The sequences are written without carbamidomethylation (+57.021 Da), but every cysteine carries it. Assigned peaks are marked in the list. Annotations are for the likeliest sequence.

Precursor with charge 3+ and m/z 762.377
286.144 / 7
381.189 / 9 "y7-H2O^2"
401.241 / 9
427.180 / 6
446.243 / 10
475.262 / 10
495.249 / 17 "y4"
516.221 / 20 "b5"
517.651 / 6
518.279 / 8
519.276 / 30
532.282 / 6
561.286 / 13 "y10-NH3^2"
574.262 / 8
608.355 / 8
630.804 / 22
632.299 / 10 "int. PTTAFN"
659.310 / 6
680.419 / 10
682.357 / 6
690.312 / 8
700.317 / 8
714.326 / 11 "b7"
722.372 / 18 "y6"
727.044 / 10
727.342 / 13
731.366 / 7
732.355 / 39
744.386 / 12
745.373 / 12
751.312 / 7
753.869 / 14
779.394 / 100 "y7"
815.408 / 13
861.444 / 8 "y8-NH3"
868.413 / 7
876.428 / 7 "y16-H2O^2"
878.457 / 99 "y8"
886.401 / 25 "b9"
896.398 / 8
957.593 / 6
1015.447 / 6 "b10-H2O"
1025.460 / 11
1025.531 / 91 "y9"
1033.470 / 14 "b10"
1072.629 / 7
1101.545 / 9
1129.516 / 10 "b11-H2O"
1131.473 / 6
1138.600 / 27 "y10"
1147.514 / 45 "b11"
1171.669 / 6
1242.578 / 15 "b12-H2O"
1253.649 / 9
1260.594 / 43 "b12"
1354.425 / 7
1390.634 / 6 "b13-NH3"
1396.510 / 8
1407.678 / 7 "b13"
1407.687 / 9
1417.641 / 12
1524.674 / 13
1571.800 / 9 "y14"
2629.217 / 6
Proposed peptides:
1) VEGTEPTTAFNLFVGNLNFSK (secure)
PTMs: none; Theoretical neutral mass: 2284.1376 Da; Share of listed intensity explained: 59%; Backbone bonds with an ion: 10 of 20; Protein's organism: Camelus dromedarius; Observed mass: 2284.109 Da; Order not fixed by the main ion series: V1-E5, P6-T7, T8-A9, N16-L17, N18-K21

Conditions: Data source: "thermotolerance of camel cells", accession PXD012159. Sample organism: Camelus dromedarius. The study examines how dromedary camel cells tolerate heat by applying acute and chronic heat shock and profiling the proteome. Recorded for this sample: material: cells. The sample was digested using trypsin. These spectra were measured on TripleTOF 5600.